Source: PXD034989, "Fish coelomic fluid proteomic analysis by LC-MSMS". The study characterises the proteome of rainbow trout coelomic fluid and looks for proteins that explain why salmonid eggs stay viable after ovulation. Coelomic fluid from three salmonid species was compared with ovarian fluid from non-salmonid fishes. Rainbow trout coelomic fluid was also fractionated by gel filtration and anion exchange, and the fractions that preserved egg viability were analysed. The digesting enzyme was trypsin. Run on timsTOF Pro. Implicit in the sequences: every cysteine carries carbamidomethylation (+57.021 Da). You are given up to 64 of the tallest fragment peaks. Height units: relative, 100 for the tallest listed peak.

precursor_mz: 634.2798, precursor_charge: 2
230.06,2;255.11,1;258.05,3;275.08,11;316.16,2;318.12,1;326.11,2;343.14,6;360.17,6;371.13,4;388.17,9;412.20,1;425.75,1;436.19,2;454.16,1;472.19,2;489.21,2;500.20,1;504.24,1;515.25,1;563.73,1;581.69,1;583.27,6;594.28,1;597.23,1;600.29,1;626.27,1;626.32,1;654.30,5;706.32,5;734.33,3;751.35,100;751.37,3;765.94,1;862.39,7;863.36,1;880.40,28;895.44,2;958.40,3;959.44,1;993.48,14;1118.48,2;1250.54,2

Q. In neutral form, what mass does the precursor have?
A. Using (m/z − 1.00728) × 2, the mass is 1266.545 Da.

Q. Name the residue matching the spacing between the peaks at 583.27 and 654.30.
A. Peak-to-peak difference 71.03; matches alanine (A), residue mass 71.04.

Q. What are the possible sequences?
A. CNIEPAFTCR, high

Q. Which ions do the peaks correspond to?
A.
258.05  b2-NH3
275.08  b2
316.16  internal PAF
318.12  y2-NH3
360.17  a3
371.13  b3-NH3
388.17  b3
436.19  y3
583.27  y4
597.23  b5-NH3
654.30  y5
734.33  y6-NH3
751.35  y6
862.39  y7-H2O
863.36  y7-NH3
880.40  y7
993.48  y8

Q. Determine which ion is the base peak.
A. What appears at m/z 751.35 is y6, namely the last 6 residues (PAFTCR), charge 1+.

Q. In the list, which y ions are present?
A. y3, y4, y5, y6, y7 and y8.